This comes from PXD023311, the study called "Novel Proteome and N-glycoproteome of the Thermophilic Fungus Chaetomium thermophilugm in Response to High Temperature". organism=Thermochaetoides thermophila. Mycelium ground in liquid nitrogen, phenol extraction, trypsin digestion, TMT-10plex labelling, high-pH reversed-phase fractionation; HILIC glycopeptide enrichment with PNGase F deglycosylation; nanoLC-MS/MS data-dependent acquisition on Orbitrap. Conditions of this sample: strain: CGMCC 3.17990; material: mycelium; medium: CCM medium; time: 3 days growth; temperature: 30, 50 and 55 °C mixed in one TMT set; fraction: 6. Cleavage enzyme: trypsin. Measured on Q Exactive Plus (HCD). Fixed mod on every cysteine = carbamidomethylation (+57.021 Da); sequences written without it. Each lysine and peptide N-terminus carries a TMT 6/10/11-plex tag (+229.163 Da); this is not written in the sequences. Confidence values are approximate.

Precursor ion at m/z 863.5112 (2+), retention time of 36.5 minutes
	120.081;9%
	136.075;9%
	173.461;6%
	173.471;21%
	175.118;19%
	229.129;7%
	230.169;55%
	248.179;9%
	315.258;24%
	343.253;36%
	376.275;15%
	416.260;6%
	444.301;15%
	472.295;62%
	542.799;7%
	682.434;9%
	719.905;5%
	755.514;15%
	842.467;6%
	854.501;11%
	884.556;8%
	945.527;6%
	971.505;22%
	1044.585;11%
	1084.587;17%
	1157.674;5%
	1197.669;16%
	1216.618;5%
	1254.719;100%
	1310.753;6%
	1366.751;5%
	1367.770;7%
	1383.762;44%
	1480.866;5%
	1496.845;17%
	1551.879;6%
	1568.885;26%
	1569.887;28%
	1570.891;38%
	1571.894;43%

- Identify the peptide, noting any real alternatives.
  IEPLCELLLGIAR
Certainty: 99%
Lower-ranked matches: none found

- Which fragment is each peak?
  y1 175.118
y4 416.260
y7 755.514
y8 884.556
y9 1044.585
y10 1157.674
y11 1254.719
y12 1383.762
b1 343.253
b2 472.295
b4 682.434
b5 842.467
b6 971.505
b7 1084.587
b8 1197.669
b9 1310.753
b10 1367.770
b11 1480.866
y2-NH3 229.129
y12-NH3 1366.751
a1 315.258
a2 444.301
prec-H2O(2+) 854.501
tag ion 230.169

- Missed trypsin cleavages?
  No missed sites.

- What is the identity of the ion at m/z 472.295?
  That's b2 at m/z 472.295, in other words the first 2 residues (IE), charge 1+.

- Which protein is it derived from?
  Uncharacterized protein (CTHT_0008770, G0S052, Chaetomium thermophilum), residues 236 to 248.

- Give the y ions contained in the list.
  y1, y4, y7, y8, y9, y10, y11 and y12.